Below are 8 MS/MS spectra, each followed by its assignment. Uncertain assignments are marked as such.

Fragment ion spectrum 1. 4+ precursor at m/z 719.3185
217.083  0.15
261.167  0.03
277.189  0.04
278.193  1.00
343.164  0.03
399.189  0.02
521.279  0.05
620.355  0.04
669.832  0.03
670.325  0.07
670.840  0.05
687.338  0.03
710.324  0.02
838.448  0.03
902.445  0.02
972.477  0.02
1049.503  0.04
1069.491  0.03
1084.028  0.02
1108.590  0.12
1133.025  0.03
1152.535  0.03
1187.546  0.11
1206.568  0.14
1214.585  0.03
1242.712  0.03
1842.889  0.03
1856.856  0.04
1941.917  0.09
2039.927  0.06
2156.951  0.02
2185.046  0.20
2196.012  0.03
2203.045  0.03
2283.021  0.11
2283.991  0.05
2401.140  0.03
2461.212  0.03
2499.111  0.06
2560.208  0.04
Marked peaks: 278.193: y2, 521.279: y5, 620.355: y6, 217.083: b2, 261.167: y2-NH3, 2560.208: y23-H3PO4, 1187.546: b11-H3PO4, 2156.951: b19-H3PO4, 2499.111: b23-H3PO4, 343.164: int. VGAD
Proposed sequence: SESGTDLR(+6)EHS(ph)PSES(ph)EK(+4)EVVGADPR(+6), probability 15%; else SESGTDLR(+6)EHS(ph)PS(ph)ESEK(+4)EVVGADPR(+6), probability 15%; else SES(ph)GTDLR(+6)EHSPSES(ph)EK(+4)EVVGADPR(+6), probability 5%; else SES(ph)GTDLR(+6)EHSPS(ph)ESEK(+4)EVVGADPR(+6), probability 5%
Same sequence; the site is what is uncertain.

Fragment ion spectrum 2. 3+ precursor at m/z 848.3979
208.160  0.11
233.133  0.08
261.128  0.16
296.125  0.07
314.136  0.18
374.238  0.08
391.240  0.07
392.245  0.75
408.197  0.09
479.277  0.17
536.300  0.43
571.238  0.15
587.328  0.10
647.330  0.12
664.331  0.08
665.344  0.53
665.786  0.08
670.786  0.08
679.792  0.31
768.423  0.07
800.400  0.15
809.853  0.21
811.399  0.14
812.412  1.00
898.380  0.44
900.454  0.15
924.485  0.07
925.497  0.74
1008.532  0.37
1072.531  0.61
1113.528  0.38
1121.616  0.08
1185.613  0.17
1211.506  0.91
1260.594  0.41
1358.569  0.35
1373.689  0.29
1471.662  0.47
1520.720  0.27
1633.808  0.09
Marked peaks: 208.160: y2, 392.245: y4, 479.277: y5, 536.300: y6, 665.344: y7, 812.412: y8, 925.497: y9, 1072.531: y10, 1185.613: y11, 571.238: b5, 898.380: b8, 1211.506: b11, 1358.569: b12, 679.792: b12²⁺, 1471.662: b13, 809.853: b14²⁺, 374.238: y4-H2O, 647.330: y7-H2O, 1008.532: y10-CH4SO, 1121.616: y11-CH4SO, 800.400: b8-H3PO4, 1113.528: b11-H3PO4, 1260.594: b12-H3PO4, 670.786: b12-H2O²⁺, 1373.689: b13-H3PO4, 1520.720: b14-H3PO4, 1633.808: b15-H3PO4, 233.133: int. LM(ox)-CO, 261.128: int. LM(ox), 296.125: int. PTD-H2O, 314.136: int. PTD, 408.197: int. FLM(ox), 587.328: int. PR(+6)PTE
Proposed sequence: SGS(ph)PR(+6)PTEPTDFLM(ox)LFEGSPSGK(+4), probability 70%; else S(ph)GSPR(+6)PTEPTDFLM(ox)LFEGSPSGK(+4), probability 25%
Same sequence; the site is what is uncertain.

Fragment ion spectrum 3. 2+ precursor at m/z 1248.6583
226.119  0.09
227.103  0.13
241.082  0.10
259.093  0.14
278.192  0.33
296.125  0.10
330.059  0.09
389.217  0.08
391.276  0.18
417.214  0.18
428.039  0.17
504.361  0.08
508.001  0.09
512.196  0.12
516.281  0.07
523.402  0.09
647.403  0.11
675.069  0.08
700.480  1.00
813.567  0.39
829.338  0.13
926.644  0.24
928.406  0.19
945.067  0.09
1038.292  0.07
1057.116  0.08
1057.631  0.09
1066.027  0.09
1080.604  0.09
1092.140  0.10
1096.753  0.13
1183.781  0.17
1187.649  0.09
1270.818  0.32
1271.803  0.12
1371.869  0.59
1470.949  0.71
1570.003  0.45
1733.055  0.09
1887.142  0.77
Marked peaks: 278.192: y2, 391.276: y3, 504.361: y4, 700.480: y6, 813.567: y7, 926.644: y8, 1096.753: y10, 1183.781: y11, 1270.818: y12, 1371.869: y13, 1470.949: y14, 1570.003: y15, 1733.055: y16, 1887.142: y18, 1057.116: y20²⁺, 512.196: b5-H3PO4, 829.338: b8-H3PO4, 928.406: b9-H3PO4, 227.103: int. PE, 417.214: int. PGYV, 516.281: int. PGYVV
Proposed sequence: SES(ph)PEPGYVVTSSGLLLPVLLPR(+6), probability 60%; else S(ph)ESPEPGYVVTSSGLLLPVLLPR(+6), probability 40%
Same sequence; the site is what is uncertain.

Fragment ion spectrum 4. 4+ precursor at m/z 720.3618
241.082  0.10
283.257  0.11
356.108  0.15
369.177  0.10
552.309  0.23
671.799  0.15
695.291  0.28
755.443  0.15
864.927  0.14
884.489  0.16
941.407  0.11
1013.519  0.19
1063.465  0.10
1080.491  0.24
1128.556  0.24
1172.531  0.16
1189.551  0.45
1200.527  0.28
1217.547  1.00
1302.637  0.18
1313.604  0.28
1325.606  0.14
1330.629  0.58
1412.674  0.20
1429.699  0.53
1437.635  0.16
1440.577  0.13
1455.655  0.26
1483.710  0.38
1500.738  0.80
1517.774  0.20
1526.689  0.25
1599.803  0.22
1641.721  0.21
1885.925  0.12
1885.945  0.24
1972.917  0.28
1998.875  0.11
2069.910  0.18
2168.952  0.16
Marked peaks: none
Proposed sequence: unknown

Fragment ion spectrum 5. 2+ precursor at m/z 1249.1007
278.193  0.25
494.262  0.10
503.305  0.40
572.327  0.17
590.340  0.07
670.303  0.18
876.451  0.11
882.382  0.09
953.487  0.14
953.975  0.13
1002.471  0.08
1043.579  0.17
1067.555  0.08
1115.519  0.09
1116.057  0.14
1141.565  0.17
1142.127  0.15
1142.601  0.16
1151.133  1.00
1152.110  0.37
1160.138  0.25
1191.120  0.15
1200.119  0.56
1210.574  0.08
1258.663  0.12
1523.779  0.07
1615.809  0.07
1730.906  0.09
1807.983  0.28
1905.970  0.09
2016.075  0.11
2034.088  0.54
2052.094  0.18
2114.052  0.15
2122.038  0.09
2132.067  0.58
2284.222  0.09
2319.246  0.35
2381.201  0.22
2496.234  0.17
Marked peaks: 278.193: y2, 503.305: y4, 670.303: y5, 882.382: y7, 1141.565: y9, 1002.471: y17²⁺, 1115.519: y19²⁺, 494.262: b5, 876.451: b9, 1615.809: b15, 572.327: y5-H3PO4, 1043.579: y9-H3PO4, 1210.574: y10-H3PO4, 1523.779: y13-H3PO4, 1905.970: y17-H3PO4, 953.487: y17-H3PO4²⁺, 2132.067: y19-H3PO4, 1116.057: y20-H3PO4²⁺, 1258.663: b13-H3PO4, 2122.038: b20-H3PO4, 1200.119: prec-H3PO4²⁺
Proposed sequence: APVPEPGLDLSLS(ph)PR(+6)PDS(ph)PQPR(+6), probability 90%

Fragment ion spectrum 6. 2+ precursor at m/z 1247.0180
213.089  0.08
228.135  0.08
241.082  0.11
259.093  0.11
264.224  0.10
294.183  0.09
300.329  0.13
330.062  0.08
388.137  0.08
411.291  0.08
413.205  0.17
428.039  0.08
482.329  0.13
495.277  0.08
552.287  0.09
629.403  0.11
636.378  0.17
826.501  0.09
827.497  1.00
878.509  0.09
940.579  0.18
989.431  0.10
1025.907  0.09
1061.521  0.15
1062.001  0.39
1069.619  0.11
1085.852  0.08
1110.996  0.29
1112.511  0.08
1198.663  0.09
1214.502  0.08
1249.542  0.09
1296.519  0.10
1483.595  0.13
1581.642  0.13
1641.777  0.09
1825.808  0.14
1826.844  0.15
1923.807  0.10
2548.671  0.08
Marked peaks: 264.224: y2, 411.291: y3, 482.329: y4, 629.403: y5, 827.497: y7, 940.579: y8, 1069.619: y9, 1198.663: y10, 1641.777: y15-H3PO4, 1923.807: y17-H3PO4, 1110.996: y20-H3PO4²⁺, 241.082: int. EE-H2O, 259.093: int. EE, 413.205: int. PSLD
Proposed sequence: SSPSLDS(ph)GDS(ph)DSEELPTFAFLK(+4), probability 25%; else SSPSLDS(ph)GDSDS(ph)EELPTFAFLK(+4), probability 20%; else SSPS(ph)LDSGDS(ph)DSEELPTFAFLK(+4), probability 15%; else SSPS(ph)LDSGDSDS(ph)EELPTFAFLK(+4), probability 10%
Same sequence; the site is what is uncertain.

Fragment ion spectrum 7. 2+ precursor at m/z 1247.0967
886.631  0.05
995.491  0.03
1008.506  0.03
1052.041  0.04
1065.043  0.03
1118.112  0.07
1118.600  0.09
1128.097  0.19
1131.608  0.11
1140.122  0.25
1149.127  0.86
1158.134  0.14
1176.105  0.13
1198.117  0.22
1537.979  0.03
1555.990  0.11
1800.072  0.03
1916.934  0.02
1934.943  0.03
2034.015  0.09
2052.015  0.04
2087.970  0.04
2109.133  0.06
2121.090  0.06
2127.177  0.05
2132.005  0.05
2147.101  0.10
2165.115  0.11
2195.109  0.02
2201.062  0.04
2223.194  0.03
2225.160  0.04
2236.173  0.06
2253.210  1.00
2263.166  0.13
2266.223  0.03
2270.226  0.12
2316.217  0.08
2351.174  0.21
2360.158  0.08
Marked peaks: 886.631: y8, 1555.990: y13, 1800.072: y15, 2225.160: y18, 1537.979: y13-H2O, 2127.177: y18-H3PO4, 2132.005: b18-H3PO4, 1198.117: prec-H3PO4²⁺
Proposed sequence: T(ph)SS(ph)EEEDSR(+6)R(+6)EEPSLLLVLK(+4), probability 25%; else TS(ph)S(ph)EEEDSR(+6)R(+6)EEPSLLLVLK(+4), probability 25%; else T(ph)S(ph)SEEEDSR(+6)R(+6)EEPSLLLVLK(+4), probability 20%; else T(ph)SSEEEDS(ph)R(+6)R(+6)EEPSLLLVLK(+4), probability 5%
Same sequence; the site is what is uncertain.

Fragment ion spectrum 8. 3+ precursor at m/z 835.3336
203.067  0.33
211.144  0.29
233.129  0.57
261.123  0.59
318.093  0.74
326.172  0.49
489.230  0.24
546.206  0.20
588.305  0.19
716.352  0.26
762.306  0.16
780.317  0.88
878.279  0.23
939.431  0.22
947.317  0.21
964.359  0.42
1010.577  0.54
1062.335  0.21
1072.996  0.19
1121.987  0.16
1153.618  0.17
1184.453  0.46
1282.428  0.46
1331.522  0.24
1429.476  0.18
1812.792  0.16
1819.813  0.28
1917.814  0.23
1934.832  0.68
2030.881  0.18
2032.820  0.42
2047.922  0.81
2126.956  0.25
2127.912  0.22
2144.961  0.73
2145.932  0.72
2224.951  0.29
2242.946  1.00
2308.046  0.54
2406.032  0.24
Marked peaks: 878.279: y7, 261.123: b2, 489.230: b4, 588.305: b5, 716.352: b6, 203.067: y2-H3PO4, 318.093: y3-H3PO4, 546.206: y5-H3PO4, 780.317: y7-H3PO4, 947.317: y8-H3PO4, 1062.335: y9-H3PO4, 1282.428: y11-H3PO4, 1429.476: y12-H3PO4, 1917.814: y16-H3PO4, 2032.820: y17-H3PO4, 2145.932: y18-H3PO4, 2242.946: y19-H3PO4, 1121.987: y19-H3PO4²⁺, 939.431: b16-H3PO4²⁺, 233.129: a2, 211.144: int. PL
Proposed sequence: YPLDVQK(+4)EFGYDS(ph)PHDLDS(ph)D, probability 99%

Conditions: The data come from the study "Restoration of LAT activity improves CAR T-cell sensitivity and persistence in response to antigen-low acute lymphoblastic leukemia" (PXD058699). The sample under study is from Homo sapiens. Protein cleavage by trypsin. Acquired on Q Exactive HF-X. Fragment peaks have been charge-reduced to 1+ wherever their charge could be determined.